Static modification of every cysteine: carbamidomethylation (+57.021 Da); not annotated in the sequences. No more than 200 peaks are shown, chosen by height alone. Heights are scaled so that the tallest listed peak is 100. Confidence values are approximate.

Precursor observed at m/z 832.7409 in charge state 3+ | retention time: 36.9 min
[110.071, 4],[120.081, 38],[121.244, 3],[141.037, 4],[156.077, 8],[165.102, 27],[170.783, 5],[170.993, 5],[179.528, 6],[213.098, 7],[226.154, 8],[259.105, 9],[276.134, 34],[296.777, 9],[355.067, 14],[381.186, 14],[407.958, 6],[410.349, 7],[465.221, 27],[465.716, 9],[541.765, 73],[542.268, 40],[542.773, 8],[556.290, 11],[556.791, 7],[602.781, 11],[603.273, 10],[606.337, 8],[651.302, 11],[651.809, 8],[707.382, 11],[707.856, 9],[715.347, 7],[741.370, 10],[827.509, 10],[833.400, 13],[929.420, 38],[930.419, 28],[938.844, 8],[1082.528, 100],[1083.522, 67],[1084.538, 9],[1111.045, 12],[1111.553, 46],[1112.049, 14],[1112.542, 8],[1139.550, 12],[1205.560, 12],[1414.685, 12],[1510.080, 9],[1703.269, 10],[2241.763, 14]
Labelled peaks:
* 156.077 = y1 +H
* 213.098 = y2 +G
* 381.186 = y4 +PA
* 606.337 = y6 +PK
* 707.382 = y7 +T
* 1082.528 = y10 +PYD
* 541.765 = y10++
* 1111.045 = y20++
* 276.134 = b2 +FQ
* 602.781 = b10++
* 651.302 = b11++ +P
* 1414.685 = b12 +I
* 707.856 = b12++
* 259.105 = b2-NH3
* 226.154 = int. PK
* 110.071 = immonium H
* 120.081 = immonium F
* 542.268 = y10++ isotope
* 542.773 = y10++ 2nd isotope
* 651.809 = b11++ isotope
* 1083.522 = y10 isotope
Interpretation: FQPPHVHM(+15.99)VDPIPYDTPKPAGH
Probability correct: 90%
Calculated mass: 2495.2056 Da
Precursor mass error: -1.9 ppm
Share of listed intensity explained: 55%
Protein: Metallophosphoesterase MPPED2 (MPPED2, Q15777)

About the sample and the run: Sample species: Homo sapiens. For these spectra the fragmentation method was HCD.